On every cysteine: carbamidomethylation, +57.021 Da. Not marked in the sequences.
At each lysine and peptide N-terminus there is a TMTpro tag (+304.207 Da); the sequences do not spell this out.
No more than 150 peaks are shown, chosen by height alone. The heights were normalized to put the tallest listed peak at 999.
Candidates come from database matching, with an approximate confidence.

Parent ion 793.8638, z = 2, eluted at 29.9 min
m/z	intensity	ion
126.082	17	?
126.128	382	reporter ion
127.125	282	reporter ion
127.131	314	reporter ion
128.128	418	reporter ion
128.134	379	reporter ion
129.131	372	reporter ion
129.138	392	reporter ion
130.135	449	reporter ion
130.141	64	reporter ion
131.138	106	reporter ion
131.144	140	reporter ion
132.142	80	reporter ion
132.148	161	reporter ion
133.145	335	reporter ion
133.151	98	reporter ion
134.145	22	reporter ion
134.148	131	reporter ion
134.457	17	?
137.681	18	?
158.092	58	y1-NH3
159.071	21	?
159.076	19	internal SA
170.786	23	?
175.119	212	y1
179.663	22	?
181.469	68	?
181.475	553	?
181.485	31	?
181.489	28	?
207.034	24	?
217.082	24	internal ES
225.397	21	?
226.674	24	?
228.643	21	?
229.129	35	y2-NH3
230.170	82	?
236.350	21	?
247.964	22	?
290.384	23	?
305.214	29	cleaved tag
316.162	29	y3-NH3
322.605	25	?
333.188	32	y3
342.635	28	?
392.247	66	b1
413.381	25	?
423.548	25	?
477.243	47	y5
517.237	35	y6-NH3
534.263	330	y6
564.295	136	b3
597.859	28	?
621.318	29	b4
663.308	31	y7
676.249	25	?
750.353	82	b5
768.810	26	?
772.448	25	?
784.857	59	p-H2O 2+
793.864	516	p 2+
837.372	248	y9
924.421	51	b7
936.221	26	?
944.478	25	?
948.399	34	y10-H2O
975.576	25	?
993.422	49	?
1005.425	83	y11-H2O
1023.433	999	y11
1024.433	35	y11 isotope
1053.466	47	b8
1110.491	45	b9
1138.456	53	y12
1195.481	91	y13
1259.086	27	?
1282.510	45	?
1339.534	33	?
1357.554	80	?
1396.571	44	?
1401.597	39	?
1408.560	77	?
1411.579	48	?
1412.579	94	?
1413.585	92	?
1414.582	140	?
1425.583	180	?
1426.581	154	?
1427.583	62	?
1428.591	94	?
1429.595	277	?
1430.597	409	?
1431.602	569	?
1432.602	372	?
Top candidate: SGDGESSEGGSSAR
Estimated confidence: 99%
Mods: only the fixed ones; Elemental formula: C54[13C]7H100N18[15N]2O29; Calculated mass: 1585.7141 Da; Error: -0.6 ppm; Matched intensity: 64%; Backbone bonds with an ion: 10 of 13; Taxon: Mus musculus; Measured neutral mass: 1585.713 Da; Residues whose order the peaks leave open: G10-S11, S12-A13

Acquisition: The study's record names Homo sapiens and Mus musculus. Sample details: run type: fraction series; material: hippocampus; tmt channels: wild type and Crbn knockout mice (4 each); fraction: 4. The protein sample was treated with trypsin for digestion. Acquisition: HCD on Orbitrap Eclipse.